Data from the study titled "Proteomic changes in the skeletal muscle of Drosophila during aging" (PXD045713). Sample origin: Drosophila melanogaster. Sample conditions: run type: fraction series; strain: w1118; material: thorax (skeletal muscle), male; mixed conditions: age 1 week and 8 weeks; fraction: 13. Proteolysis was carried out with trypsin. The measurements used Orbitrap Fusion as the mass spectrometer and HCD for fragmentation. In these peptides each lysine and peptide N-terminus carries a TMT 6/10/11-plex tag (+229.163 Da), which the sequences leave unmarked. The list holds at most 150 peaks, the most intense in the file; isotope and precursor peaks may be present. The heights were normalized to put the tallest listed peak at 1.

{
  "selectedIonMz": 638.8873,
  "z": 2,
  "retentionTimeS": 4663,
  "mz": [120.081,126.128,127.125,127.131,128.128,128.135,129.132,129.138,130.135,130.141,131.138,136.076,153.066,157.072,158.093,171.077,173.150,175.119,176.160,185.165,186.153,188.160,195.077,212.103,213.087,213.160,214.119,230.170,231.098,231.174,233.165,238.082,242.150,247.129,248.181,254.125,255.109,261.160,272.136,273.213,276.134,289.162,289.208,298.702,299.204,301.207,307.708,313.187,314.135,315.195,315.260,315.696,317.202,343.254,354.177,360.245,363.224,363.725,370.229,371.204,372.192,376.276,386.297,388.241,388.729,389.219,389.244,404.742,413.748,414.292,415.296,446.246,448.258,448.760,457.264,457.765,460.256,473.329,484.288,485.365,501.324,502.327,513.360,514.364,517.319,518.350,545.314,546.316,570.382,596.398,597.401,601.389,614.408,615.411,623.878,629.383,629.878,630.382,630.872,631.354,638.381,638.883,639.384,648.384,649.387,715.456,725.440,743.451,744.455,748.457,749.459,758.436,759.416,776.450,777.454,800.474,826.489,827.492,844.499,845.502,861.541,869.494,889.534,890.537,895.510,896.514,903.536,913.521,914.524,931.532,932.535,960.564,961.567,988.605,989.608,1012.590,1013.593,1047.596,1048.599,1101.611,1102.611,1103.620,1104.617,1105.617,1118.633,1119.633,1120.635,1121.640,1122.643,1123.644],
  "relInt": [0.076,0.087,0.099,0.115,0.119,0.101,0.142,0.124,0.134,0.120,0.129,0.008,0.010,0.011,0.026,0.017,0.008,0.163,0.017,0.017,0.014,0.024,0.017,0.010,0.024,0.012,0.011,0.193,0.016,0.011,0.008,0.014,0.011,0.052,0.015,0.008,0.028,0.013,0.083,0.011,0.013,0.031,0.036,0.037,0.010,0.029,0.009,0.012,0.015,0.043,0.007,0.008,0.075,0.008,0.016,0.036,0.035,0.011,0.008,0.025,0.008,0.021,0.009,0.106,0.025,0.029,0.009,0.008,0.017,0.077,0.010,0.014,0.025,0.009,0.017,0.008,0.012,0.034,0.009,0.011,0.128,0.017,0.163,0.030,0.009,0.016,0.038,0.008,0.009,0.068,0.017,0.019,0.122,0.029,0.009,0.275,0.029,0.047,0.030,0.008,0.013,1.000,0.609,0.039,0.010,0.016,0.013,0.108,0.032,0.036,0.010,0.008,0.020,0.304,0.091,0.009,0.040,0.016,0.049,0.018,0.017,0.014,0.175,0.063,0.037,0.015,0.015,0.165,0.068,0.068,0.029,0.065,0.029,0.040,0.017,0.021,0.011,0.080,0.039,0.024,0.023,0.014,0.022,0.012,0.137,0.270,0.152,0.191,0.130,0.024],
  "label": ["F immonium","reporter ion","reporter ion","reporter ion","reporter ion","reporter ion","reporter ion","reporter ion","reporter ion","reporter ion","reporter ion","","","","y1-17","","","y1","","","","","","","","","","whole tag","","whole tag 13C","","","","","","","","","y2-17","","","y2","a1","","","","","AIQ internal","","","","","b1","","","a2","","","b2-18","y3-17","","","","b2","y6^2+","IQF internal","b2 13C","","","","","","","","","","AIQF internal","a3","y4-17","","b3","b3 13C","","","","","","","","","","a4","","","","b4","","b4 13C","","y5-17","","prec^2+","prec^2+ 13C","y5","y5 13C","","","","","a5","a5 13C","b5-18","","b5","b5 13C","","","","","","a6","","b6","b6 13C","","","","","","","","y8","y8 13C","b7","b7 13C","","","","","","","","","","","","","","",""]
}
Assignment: SAIQFLVNR
Estimated probability: 0.90
Modified residues: only the fixed ones
Formula: C55[13C]4H98N15[15N]O15
Bonds covered: 8 of 8